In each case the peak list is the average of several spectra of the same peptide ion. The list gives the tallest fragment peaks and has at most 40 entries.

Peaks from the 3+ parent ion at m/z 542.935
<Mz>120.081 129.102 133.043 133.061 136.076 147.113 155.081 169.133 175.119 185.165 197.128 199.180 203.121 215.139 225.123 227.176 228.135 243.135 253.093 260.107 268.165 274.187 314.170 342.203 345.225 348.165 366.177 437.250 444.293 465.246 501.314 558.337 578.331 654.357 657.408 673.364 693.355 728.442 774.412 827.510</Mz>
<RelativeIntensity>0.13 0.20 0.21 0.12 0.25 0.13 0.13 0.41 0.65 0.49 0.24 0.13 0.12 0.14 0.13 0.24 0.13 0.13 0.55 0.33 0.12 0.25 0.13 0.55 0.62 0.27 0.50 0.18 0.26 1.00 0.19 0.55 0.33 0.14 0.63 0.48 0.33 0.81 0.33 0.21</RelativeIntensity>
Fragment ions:
133.04,Imm-C(cam)
175.12,y1
253.09,b2
274.19,y2
345.23,y3
348.17,b3-H2O
366.18,b3
437.25,a4
444.29,y4
465.25,b4
558.34,y5
578.33,b5
673.36,y6
693.36,b6
774.41,y7
Sequence: HDLVLDC(cam)TDNVAVR
Confidence: confident, 99%
Chemical formula: C67H111N21O24S; Explained intensity: 51%; Bonds covered: 12 of 13; Protein match: Molybdopterin-synthase adenylyltransferase (moeB, P12282); Location: 122-135

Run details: Organism of origin: Escherichia coli. Precursor fragmentation: HCD.